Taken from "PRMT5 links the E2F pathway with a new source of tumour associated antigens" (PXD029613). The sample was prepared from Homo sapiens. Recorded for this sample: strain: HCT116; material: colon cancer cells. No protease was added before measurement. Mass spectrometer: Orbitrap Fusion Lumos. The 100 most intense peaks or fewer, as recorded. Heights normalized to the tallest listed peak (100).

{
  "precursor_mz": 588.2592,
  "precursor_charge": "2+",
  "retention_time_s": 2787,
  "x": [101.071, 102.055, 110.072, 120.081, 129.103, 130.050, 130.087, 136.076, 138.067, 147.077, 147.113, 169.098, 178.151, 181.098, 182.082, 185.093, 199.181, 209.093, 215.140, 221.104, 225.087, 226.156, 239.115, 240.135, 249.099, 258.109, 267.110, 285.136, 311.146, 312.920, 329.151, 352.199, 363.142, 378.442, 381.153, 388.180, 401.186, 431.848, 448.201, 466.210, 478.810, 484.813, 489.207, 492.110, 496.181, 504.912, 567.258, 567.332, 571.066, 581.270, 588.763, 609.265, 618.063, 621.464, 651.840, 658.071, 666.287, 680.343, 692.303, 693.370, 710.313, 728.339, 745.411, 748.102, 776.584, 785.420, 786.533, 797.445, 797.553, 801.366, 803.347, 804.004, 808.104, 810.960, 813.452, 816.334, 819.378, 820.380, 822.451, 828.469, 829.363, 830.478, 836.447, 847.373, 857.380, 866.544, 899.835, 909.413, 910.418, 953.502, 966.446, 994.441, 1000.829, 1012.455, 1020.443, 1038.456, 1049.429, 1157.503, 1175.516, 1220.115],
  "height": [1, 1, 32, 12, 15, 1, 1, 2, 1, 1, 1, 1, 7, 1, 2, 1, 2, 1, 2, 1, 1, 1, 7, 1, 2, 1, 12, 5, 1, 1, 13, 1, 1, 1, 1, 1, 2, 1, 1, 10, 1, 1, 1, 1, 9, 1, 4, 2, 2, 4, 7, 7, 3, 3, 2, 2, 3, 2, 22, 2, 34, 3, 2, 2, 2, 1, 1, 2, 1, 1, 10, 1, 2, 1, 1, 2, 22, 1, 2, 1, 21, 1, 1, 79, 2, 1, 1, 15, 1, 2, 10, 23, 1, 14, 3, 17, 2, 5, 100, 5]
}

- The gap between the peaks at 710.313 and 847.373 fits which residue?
  Spacing 137.060 -> histidine (H), residue mass 137.059.

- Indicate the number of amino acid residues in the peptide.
  Number of residues: 9.

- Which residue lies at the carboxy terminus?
  Residue: tyrosine (Y).

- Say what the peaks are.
  182.082 y1
329.151 y2
466.210 y3
567.258 y4
680.343 y5
909.413 y7
1038.456 y8
267.110 b2
381.153 b3
496.181 b4
609.265 b5
710.313 b6
847.373 b7
994.441 b8
448.201 y3-H2O
1020.443 y8-H2O
249.099 b2-H2O
363.142 b3-H2O
692.303 b6-H2O
829.363 b7-H2O
489.207 b8-NH3++
239.115 a2
581.270 a5
819.378 a7
966.446 a8
1175.516 parent
215.140 internal-IT
285.136 internal-HF
352.199 internal-ITH
102.055 imm. E
110.072 imm. H
120.081 imm. F
136.076 imm. Y
820.380 a7 isotope
910.418 y7 isotope

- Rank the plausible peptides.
  HENDITHFY (very high)